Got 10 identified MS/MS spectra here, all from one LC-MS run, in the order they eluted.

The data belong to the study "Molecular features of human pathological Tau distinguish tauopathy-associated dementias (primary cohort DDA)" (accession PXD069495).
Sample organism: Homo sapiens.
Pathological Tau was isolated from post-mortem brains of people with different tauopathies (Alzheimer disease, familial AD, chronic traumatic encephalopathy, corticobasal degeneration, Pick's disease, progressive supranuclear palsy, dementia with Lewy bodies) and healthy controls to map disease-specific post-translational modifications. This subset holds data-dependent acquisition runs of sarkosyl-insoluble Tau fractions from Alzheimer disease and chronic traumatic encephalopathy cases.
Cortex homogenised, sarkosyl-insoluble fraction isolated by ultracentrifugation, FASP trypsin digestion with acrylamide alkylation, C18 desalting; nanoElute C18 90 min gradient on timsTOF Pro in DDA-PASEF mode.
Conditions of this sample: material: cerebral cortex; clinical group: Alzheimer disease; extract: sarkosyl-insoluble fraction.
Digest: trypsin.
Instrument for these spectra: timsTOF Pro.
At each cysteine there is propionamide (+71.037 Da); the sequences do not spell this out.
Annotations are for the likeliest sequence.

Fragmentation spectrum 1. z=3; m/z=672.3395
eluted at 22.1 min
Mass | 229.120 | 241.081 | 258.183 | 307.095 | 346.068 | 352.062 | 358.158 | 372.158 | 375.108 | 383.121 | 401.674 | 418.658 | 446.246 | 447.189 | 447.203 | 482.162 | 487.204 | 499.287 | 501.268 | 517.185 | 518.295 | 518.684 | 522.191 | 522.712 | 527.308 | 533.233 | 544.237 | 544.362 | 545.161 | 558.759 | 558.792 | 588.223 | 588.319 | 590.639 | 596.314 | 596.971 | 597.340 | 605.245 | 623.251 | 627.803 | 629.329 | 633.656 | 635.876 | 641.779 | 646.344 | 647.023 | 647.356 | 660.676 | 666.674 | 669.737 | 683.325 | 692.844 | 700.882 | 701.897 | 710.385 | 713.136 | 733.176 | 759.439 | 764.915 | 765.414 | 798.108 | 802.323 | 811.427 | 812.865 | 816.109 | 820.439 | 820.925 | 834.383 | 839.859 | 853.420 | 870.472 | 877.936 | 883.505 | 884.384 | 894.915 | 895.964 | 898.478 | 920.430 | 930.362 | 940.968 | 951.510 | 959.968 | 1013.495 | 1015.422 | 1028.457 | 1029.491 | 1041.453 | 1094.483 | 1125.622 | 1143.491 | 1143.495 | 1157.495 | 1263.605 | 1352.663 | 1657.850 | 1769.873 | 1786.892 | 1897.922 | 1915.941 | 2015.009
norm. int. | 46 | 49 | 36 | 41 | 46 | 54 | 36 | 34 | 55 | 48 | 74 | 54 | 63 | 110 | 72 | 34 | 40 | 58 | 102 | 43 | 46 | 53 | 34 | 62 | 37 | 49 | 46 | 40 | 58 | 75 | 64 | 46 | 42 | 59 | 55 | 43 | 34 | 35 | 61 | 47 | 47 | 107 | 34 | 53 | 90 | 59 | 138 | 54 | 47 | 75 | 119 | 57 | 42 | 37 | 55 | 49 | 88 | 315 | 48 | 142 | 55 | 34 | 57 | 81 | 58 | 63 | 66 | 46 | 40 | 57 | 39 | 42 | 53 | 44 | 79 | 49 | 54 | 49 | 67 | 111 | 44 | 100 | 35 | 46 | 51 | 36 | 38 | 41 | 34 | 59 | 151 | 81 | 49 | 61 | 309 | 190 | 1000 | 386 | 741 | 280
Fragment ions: y4 518.295 | y5 646.344 | y6 759.439 | y10^2 635.876 | y12^2 764.915 | y13 1657.850 | y14 1786.892 | y15 1915.941 | b2 229.120 | b3 358.158 | b4 487.204 | b8 1015.422 | b9 1143.491 | y2-NH3 258.183 | y4-NH3 501.268 | y5-NH3 629.329 | y13-NH3^2 820.925 | y14-NH3 1769.873 | y15-H2O 1897.922 | prec-NH3^3 666.674 | prec 2015.009 | int. EEER 544.237
Peptide matches:
- VEEEEERNQILQNEKK [99%]
Matched intensity: 47% | Measured neutral mass: 2013.997 Da

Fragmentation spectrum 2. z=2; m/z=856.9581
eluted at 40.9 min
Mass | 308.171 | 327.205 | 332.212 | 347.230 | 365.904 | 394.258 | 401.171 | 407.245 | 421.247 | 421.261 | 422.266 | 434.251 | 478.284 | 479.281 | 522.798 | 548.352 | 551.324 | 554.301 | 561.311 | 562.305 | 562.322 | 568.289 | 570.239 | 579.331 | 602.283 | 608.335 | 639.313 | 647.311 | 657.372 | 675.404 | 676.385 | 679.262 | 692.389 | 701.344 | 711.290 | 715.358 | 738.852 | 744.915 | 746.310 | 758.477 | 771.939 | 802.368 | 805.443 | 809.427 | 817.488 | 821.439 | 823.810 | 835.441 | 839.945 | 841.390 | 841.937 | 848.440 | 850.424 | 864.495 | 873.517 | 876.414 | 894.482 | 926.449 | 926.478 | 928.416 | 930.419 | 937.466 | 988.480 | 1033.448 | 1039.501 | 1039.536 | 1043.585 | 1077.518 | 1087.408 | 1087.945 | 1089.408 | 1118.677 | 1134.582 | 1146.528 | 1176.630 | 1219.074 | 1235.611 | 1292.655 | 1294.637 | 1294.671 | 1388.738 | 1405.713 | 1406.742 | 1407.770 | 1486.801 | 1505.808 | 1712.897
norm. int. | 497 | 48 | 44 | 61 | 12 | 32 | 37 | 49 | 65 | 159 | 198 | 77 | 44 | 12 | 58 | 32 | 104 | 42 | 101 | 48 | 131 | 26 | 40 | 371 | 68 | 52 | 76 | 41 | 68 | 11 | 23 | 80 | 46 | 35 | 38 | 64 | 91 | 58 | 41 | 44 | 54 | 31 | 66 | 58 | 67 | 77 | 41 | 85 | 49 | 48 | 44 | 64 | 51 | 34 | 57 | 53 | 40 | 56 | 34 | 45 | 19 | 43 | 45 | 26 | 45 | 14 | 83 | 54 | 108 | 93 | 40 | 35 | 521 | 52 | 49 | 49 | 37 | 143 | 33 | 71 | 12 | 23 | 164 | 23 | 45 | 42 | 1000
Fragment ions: y3 347.230 | y6 675.404 | y10 1134.582 | y11 1235.611 | y12 1292.655 | y13 1405.713 | y15^2 821.439 | b3 308.171 | b4 421.261 | b5 478.284 | b6 579.331 | b7 676.385 | b8 850.424 | b9 937.466 | y14-H2O 1486.801 | b6-H2O 561.311 | prec-NH3^2 848.440 | prec 1712.897 | int. HVIG 407.245
Peptide matches:
- AHVIGTPCSTQISSLK [98%]
Matched intensity: 47% | Measured neutral mass: 1711.902 Da

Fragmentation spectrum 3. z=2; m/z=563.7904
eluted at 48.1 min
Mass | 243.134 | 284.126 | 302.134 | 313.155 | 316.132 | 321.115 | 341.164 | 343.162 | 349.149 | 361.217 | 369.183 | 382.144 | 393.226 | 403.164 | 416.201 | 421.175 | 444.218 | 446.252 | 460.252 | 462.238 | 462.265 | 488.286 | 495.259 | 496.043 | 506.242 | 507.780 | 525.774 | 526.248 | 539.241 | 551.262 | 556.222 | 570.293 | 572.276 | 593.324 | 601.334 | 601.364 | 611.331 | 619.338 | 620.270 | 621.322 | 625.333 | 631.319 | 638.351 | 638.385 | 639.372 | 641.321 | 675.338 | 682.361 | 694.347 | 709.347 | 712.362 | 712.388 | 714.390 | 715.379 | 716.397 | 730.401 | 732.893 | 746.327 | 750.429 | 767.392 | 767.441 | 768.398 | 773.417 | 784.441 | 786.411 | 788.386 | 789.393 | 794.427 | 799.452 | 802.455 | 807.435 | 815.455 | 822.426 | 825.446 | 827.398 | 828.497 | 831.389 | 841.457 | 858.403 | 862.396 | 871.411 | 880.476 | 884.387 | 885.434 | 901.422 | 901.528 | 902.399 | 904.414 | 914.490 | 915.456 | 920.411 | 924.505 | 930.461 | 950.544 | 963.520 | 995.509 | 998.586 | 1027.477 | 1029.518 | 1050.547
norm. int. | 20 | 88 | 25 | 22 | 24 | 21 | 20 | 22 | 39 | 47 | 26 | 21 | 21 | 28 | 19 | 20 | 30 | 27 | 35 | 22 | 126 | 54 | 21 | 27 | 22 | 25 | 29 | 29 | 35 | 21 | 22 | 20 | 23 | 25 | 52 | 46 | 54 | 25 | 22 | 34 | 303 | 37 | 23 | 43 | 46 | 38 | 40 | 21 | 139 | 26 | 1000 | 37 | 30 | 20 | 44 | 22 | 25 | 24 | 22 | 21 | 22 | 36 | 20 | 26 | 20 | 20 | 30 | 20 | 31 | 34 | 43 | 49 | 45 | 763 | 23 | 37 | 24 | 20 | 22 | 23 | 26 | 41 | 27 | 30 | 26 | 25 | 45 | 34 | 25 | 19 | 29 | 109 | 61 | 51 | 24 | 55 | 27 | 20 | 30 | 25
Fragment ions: y3 361.217 | y4 462.265 | y5 625.333 | y6 712.362 | y7 825.446 | y8 924.505 | b3 302.134 | y6-H2O 694.347 | y7-H2O 807.435 | b3-H2O 284.126
Peptide matches:
- DSVLSYTSVR [99%]
Matched intensity: 50% | Measured neutral mass: 1125.566 Da

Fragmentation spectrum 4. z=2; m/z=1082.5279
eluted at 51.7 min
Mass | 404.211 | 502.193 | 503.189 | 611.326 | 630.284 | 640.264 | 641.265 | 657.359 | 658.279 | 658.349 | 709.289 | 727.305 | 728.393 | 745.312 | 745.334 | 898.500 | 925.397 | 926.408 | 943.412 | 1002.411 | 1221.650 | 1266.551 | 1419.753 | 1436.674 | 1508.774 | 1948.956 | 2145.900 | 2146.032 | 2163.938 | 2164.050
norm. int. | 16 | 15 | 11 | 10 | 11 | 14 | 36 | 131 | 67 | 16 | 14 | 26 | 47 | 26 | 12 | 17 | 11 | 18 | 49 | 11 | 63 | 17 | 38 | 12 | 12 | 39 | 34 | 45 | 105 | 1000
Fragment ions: y4 404.211 | y7 657.359 | y8 728.393 | y10 898.500 | y13 1221.650 | y13^2 611.326 | y15 1419.753 | y22 1948.956 | b6 502.193 | b8 658.279 | b9 745.312 | b11 943.412 | b14 1266.551 | b16 1436.674 | b8-H2O 640.264 | b8-NH3 641.265 | b9-H2O 727.305 | b11-H2O 925.397 | a8 630.284 | prec 2164.050
Peptide matches:
- SQGGGDGVSPTPPEGLAPGVEAGK [90%]
Matched intensity: 86% | Measured neutral mass: 2163.041 Da

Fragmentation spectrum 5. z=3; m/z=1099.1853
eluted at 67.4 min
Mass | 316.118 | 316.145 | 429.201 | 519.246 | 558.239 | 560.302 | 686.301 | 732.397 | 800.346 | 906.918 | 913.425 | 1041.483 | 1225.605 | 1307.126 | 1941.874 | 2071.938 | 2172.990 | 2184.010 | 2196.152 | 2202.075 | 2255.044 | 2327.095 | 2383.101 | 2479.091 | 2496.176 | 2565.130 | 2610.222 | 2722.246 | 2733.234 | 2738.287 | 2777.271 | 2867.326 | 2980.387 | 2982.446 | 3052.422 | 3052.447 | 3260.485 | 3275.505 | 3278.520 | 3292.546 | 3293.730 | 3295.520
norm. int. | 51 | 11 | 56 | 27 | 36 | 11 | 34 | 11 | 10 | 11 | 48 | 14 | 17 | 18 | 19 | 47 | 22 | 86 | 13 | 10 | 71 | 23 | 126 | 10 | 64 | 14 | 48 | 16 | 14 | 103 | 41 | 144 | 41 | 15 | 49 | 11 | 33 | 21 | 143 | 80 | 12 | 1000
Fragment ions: y4 519.246 | y15^2 906.918 | y16 1941.874 | y18 2184.010 | y19 2255.044 | y20 2383.101 | y21 2496.176 | y22 2610.222 | y23 2738.287 | y24 2867.326 | y25 2980.387 | b3 316.118 | b4 429.201 | b5 558.239 | b6 686.301 | b7 800.346 | b8 913.425 | b9 1041.483 | b11 1225.605 | b22 2565.130 | b24 2777.271 | prec 3295.520
Peptide matches:
- DEALEQNIQALEENHQTQEQESLVQEDK [90%]
Matched intensity: 78% | Measured neutral mass: 3294.534 Da

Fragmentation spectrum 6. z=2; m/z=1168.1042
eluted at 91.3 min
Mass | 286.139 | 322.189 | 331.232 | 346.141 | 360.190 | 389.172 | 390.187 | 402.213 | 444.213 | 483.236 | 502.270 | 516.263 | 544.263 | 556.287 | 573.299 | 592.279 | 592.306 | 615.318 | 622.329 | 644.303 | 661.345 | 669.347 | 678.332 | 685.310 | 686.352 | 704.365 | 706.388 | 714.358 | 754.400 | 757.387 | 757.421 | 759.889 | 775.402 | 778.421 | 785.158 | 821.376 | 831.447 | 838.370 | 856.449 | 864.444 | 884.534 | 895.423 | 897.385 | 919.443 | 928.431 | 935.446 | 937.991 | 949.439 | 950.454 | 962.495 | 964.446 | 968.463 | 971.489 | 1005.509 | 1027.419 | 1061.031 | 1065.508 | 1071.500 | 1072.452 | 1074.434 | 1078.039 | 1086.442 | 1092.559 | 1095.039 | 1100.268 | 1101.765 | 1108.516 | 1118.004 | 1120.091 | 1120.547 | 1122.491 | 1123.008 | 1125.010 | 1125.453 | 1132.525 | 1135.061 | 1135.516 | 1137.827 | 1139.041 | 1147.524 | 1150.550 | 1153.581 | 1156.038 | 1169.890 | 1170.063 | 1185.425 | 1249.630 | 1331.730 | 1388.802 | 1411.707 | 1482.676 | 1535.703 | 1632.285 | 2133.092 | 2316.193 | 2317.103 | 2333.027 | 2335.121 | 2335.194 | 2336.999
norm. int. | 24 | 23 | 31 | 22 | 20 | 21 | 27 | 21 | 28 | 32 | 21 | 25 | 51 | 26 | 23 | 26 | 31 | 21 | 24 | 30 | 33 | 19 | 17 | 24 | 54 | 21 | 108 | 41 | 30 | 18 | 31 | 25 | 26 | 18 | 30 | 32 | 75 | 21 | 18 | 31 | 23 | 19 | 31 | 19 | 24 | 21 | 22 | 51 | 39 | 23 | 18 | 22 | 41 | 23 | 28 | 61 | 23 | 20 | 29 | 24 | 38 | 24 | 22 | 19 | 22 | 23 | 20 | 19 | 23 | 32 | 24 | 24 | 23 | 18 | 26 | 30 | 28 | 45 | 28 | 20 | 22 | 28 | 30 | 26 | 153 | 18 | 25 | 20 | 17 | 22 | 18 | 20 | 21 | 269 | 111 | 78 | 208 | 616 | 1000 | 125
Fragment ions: y3 331.232 | y8 831.447 | y20 2133.092 | b6 704.365 | b7 775.402 | b8 949.439 | y17-NH3^2 864.444 | b6-H2O 686.352 | b7-H2O 757.387 | prec 2335.194
Peptide matches:
- TTPYQIACGISQGLADNTVIAK [90%]
Matched intensity: 31% | Measured neutral mass: 2334.194 Da

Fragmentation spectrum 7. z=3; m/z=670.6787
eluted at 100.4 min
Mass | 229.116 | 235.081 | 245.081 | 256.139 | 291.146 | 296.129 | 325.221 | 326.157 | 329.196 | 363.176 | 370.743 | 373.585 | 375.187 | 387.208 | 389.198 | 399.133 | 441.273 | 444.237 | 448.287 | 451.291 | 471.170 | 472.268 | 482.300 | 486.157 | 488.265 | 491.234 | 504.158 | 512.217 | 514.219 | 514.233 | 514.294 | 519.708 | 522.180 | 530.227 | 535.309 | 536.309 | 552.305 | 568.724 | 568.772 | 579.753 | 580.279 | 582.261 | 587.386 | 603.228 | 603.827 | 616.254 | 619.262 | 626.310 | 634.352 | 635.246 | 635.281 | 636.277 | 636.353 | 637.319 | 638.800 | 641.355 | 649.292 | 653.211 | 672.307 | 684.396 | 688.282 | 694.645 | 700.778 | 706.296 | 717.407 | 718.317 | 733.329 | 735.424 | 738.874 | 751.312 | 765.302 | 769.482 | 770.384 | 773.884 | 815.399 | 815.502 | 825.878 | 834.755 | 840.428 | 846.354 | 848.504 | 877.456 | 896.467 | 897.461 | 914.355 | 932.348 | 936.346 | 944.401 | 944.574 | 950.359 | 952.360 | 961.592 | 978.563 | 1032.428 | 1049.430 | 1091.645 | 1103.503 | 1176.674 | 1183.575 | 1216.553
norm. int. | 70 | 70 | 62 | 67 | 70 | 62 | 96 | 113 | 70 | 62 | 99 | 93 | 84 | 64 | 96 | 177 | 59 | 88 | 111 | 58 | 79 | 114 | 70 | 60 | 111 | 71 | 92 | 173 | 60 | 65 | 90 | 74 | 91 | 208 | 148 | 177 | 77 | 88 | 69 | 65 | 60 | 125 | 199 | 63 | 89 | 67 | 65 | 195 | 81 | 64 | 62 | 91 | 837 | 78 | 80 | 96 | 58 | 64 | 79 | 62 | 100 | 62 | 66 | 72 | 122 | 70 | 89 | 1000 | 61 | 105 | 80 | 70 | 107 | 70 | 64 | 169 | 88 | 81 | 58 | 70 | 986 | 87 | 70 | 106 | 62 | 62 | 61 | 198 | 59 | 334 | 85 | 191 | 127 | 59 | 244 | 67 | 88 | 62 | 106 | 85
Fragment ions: y5 535.309 | y6 636.353 | y7 735.424 | y8 848.504 | y9 961.592 | b5 635.246 | b6 706.296 | b8 950.359 | b9 1049.430 | y7-H2O 717.407 | y9-NH3 944.574 | b4-H2O 504.158 | b6-H2O 688.282 | b8-H2O 932.348 | int. VTSS 375.187 | int. DVII 441.273
Peptide matches:
- EMSCIAEDVIIVTSSLTK [90%]
Matched intensity: 37% | Measured neutral mass: 2009.014 Da

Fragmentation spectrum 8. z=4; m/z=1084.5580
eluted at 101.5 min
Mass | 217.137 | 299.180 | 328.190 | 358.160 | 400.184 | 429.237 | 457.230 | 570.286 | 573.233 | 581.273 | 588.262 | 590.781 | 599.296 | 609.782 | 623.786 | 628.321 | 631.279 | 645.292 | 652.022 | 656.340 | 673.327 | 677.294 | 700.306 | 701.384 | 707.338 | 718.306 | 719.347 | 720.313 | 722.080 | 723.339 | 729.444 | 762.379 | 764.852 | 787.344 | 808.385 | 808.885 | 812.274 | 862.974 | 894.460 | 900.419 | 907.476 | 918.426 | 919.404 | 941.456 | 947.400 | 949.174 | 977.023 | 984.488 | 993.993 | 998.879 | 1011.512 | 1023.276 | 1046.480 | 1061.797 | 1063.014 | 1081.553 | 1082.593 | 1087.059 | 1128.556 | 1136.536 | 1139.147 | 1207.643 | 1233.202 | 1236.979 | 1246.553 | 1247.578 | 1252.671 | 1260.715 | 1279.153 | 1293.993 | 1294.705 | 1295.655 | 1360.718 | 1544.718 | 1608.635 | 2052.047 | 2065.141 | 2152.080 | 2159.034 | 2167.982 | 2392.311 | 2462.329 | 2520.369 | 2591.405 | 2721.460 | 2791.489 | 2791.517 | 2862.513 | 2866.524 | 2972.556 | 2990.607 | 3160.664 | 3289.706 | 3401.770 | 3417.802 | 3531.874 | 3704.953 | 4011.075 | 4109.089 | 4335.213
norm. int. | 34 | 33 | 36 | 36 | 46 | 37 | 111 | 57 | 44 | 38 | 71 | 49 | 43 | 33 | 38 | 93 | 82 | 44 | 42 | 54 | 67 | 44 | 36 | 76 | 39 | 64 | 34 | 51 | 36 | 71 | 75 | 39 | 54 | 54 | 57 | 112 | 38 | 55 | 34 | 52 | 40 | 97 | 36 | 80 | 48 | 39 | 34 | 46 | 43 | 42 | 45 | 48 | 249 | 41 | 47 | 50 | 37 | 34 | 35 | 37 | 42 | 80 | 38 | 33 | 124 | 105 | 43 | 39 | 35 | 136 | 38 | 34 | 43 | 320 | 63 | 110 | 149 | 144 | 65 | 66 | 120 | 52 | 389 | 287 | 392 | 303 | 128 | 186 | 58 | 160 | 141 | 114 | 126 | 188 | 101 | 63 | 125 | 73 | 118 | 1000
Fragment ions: y7 729.444 | y18 2065.141 | y19^2 1082.593 | y19^3 722.080 | y20^2 1139.147 | y21 2392.311 | y23 2520.369 | y24 2591.405 | y25^2 1360.718 | y25^3 907.476 | y26 2791.489 | y27 2862.513 | y28 2990.607 | y30 3160.664 | y31 3289.706 | y32 3417.802 | y35 3704.953 | b3 328.190 | b4 457.230 | b5 631.279 | b6 718.306 | b8 918.426 | b9 1046.480 | b11 1246.553 | b14 1544.718 | y28-H2O 2972.556 | b6-H2O 700.306 | b7-H2O 787.344 | b8-H2O 900.419 | a4 429.237 | prec 4335.213 | int. EVE 358.160 | int. QAAE 400.184
Peptide matches:
- VEVECSSLQEAVQAAEAGADLVLLDNFKPEELHPTATVLK [90%]
Matched intensity: 53% | Measured neutral mass: 4334.203 Da

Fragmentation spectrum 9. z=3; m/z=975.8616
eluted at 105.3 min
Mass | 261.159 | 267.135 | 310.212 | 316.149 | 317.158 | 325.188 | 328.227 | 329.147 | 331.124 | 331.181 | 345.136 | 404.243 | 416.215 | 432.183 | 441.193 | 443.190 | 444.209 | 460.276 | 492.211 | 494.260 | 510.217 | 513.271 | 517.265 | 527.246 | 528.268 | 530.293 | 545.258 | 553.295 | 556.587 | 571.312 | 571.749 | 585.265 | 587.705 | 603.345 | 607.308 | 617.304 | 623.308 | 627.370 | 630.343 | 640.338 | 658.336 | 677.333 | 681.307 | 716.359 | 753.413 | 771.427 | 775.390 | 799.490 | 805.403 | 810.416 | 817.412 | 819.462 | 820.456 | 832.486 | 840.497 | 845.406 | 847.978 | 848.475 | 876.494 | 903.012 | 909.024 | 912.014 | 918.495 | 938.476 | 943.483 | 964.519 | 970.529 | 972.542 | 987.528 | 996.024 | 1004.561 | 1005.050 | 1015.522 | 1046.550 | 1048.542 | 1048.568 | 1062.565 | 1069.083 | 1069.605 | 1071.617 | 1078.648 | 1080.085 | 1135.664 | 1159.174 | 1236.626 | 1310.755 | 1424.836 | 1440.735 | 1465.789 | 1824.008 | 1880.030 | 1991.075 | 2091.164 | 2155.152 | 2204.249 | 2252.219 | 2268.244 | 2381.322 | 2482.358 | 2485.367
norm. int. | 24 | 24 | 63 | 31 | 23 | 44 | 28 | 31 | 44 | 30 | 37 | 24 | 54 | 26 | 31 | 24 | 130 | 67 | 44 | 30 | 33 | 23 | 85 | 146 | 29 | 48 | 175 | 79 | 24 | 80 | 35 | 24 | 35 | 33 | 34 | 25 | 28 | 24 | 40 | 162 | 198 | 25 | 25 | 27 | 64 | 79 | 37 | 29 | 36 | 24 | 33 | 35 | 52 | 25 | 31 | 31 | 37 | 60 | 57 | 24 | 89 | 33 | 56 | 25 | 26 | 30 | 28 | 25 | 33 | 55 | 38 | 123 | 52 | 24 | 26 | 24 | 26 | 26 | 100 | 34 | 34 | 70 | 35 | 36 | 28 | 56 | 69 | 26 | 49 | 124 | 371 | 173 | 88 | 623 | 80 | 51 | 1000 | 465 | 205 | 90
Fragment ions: y4 460.276 | y5 607.308 | y7 819.462 | y9 1069.605 | y11^2 627.370 | y12 1310.755 | y16^2 847.978 | y17^2 876.494 | y18^2 912.014 | y19 1880.030 | y20^2 1004.561 | y21 2155.152 | y22 2268.244 | y23 2381.322 | y24 2482.358 | b3 316.149 | b4 444.209 | b5 545.258 | b6 658.336 | b7 771.427 | b8 918.495 | b9 1046.550 | y18-H2O^2 903.012 | y20-NH3 1991.075 | y20-CH4SO^2 972.542 | y20-NH3^2 996.024 | y21-CH4SO 2091.164 | y21-H2O^2 1069.083 | y22-CH4SO 2204.249 | b5-H2O 527.246 | b6-H2O 640.338 | b7-H2O 753.413 | a4 416.215 | a5 517.265 | a6 630.343 | int. LF 261.159 | int. AGEA 329.147 | int. SDQ 331.124 | y16^2+i 848.475
Peptide matches:
- LSDQTILFQGAGEAALGIAHLIVM(ox)ALEK [99%]
Matched intensity: 67% | Measured neutral mass: 2924.563 Da

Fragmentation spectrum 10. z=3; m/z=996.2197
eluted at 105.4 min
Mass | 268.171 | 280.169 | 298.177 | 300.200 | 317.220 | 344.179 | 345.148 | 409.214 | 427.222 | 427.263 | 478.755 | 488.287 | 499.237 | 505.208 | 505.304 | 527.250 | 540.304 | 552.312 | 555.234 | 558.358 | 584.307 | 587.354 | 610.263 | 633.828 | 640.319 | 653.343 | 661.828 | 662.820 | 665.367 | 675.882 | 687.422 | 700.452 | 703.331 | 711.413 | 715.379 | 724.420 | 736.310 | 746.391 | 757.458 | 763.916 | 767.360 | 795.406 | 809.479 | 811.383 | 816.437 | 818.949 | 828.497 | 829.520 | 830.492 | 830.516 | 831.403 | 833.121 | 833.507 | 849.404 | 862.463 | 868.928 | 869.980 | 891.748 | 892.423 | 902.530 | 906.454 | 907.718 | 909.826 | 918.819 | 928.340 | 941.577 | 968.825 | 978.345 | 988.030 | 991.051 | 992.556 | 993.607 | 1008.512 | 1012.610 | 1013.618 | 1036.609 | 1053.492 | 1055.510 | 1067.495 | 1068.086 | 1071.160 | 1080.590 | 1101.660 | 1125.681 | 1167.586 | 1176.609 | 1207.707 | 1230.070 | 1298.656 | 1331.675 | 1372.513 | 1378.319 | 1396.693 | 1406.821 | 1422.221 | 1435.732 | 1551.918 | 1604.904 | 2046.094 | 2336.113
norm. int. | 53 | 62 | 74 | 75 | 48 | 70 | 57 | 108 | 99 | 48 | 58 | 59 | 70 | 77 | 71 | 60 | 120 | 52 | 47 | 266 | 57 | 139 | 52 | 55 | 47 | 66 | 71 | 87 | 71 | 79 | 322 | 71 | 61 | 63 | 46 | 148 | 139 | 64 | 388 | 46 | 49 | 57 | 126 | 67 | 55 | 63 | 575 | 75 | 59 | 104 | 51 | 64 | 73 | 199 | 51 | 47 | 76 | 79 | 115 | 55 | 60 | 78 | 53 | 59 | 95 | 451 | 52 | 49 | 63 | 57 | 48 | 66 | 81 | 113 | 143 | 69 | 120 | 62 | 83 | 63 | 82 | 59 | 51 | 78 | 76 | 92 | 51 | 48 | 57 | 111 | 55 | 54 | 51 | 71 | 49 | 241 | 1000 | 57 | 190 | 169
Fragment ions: y3 317.220 | y5 558.358 | y7 757.458 | y8 828.497 | y9 941.577 | y10 1012.610 | y11 1125.681 | y15 1551.918 | y23^2 1207.707 | b6 736.310 | b7 849.404 | b9 1053.492 | b13 1435.732 | b19 2046.094 | y18-NH3^2 902.530 | b5-H2O 555.234 | b7-H2O 831.403 | int. PVT 298.177 | int. TEI 344.179 | int. PVTE 427.222 | int. PVTEI 540.304 | y10+i 1013.618
Peptide matches:
- TQDVEYIFGIVGIPVTEIAIAAQQLGIK [90%]
Matched intensity: 44% | Measured neutral mass: 2985.637 Da